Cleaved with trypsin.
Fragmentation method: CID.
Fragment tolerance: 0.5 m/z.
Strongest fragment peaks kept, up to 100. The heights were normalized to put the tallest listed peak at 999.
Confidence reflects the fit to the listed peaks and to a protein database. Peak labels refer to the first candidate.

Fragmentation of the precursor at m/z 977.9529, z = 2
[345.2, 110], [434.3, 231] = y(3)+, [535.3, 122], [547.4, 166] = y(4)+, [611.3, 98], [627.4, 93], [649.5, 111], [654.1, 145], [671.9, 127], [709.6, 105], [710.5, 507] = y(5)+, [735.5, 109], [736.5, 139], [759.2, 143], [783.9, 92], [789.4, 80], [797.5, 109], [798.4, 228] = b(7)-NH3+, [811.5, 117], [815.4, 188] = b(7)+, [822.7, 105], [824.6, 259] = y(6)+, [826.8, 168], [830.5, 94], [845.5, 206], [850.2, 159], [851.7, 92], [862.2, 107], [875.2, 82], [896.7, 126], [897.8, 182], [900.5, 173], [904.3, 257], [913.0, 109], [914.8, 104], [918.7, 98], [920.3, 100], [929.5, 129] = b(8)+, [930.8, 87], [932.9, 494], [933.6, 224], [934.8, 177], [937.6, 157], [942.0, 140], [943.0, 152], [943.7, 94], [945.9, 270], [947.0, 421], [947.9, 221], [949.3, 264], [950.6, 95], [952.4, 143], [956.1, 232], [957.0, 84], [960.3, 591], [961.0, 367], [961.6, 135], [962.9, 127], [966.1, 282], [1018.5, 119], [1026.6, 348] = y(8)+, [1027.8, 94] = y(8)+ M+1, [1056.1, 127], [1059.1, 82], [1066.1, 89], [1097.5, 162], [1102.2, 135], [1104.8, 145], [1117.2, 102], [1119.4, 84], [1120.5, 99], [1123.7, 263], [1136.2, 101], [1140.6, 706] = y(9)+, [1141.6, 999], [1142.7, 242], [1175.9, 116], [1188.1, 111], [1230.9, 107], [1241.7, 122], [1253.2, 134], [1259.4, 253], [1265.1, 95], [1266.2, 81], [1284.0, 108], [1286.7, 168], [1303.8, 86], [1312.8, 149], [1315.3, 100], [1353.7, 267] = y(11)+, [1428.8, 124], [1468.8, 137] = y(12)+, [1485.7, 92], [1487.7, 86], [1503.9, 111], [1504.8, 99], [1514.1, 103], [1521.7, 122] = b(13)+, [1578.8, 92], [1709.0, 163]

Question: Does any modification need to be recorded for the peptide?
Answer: None.

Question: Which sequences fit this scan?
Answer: LEEDDNVNTTNYLWTK
Est. probability: 99%